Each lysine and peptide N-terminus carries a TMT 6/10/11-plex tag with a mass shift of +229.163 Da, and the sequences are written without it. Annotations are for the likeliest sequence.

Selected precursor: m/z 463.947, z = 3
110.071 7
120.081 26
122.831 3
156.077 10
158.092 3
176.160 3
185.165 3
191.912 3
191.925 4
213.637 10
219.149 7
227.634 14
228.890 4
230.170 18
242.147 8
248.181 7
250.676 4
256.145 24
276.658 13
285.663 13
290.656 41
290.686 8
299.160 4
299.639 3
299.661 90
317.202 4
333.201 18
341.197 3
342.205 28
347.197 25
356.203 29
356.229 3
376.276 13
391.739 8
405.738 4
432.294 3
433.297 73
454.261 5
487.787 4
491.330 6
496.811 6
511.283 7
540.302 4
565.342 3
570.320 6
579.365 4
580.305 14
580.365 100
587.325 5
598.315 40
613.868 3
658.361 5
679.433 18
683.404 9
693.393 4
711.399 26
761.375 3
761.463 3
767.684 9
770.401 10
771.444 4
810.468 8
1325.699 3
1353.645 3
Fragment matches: 376.28 (y1); 433.30 (y2); 580.37 (y3); 290.69 (y3^2); 679.43 (y4); 317.20 (b1); 454.26 (b2); 227.63 (b2^2); 511.28 (b3); 256.15 (b3^2); 598.32 (b4); 299.66 (b4^2); 711.40 (b5); 356.20 (b5^2); 810.47 (b6); 405.74 (b6^2); 580.31 (b4-18); 290.66 (b4-18^2); 693.39 (b5-18); 347.20 (b5-18^2); 570.32 (a4); 683.40 (a5); 110.07 (imm. H); 120.08 (imm. F); 230.17 (tag ion)
Possible peptides:
#1 SHGSLVFGK (prob. 0.99)
Theoretical neutral mass: 1388.8182 Da | Intensity explained: 72% | Bonds covered: 8 of 8 | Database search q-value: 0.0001

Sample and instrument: Sample organism: Lacticaseibacillus rhamnosus. Sample details: strain: BS-Pro-8 (KCTC 15876BP); material: bacterial vesicles (extracellular vesicles and cell-derived vesicles, pooled); method: TMT 6-plex, nano-LC C18, Orbitrap Exploris 480; tmt channels: extracellular vesicles and cell-derived vesicles. Proteins were subjected to digestion with trypsin. The fragmentation method was HCD.